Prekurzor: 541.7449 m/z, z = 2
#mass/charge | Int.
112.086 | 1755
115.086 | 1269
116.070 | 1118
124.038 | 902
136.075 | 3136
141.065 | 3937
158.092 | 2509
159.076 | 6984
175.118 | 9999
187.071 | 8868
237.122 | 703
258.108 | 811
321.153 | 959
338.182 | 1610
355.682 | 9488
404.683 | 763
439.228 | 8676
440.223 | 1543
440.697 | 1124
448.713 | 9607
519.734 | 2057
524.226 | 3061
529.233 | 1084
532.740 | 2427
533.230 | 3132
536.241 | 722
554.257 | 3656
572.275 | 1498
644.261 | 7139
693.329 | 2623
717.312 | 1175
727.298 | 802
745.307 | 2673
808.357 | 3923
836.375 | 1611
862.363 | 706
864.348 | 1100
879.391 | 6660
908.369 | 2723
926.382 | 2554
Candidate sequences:
* GEADRDTYR: very strong
Molecular formula: C43H67N15O18
Monoisotopic mass: 1081.4789 Da
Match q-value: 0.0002
Observed mass: 1081.475 Da
Stretches of unproven order: G1-E2
Fragment matches: 112.09 imm. R-NH3, 136.08 imm. Y, 158.09 y1-NH3, 159.08 a2, 175.12 y1, 187.07 b2, 258.11 b3, 321.15 y2-NH3, 338.18 y2, 355.68 y5++, 404.68 y6-NH3++, 439.23 y3, 448.71 y7++, 529.23 b5, 532.74 parent-H2O++, 533.23 parent-NH3++, 536.24 y4-H2O, 554.26 y4, 644.26 b6, 693.33 y5-NH3, 717.31 a7, 727.30 b7-H2O, 745.31 b7, 808.36 y6-NH3, 879.39 y7-NH3, 908.37 b8

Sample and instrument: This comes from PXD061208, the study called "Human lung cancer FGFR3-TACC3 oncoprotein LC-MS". Material from Homo sapiens was analysed. Experimental condition: strain: A549; material: cell lysate immunoprecipitate; genotype: FGFR3 overexpression; extract: anti-FLAG immunoprecipitation. The peptides result from digestion with trypsin. Measured on Orbitrap Exploris 480 (HCD).